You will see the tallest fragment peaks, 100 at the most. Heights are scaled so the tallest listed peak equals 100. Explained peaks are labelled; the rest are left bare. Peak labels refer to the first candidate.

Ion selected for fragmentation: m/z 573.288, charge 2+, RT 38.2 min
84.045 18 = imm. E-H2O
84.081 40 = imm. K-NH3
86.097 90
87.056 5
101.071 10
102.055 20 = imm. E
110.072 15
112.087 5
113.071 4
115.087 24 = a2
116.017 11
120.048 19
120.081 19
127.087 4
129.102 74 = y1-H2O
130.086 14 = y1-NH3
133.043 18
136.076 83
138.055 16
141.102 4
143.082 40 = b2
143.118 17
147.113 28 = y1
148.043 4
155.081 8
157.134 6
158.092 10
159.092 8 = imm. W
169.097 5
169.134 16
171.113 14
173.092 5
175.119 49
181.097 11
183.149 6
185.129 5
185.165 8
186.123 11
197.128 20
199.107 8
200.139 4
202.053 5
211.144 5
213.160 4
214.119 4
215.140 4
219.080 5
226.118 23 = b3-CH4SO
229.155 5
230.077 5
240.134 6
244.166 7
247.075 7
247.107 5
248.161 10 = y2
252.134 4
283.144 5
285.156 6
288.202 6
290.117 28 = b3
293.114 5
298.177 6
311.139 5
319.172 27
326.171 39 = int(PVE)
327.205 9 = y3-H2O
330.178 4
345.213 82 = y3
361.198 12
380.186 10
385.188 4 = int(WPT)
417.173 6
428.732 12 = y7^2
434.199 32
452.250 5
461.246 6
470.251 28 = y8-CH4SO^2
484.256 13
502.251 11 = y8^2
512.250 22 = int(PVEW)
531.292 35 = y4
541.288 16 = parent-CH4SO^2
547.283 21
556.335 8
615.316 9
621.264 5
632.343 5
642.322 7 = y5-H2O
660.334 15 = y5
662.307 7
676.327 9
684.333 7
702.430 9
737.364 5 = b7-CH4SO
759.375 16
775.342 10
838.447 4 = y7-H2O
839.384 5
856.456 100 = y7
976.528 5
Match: AAM(+15.99)PVEWPTK (99%)
Modifications: oxidation on M3
Elemental formula: C52H80N12O15S
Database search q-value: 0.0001
Precursor neutral mass: 1144.561 Da
Residues the ladder does not order: P4-V5

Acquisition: The sample material stems from Moorella thermoacetica ATCC 39073. Spores lysed by bead beating, proteins given a short SDS-PAGE migration and in-gel trypsin digestion; nanoLC C18 75-min gradient on a Q Exactive Plus, data-dependent HCD, label-free spectral counting. Sample details: strain: ATCC 39073; material: spores; treatment: sporulation at 55 °C; medium: meat liver agar; extract: total spore protein extract. Protease used: trypsin. Spectra were acquired by HCD fragmentation; the instrument was Exactive Plus.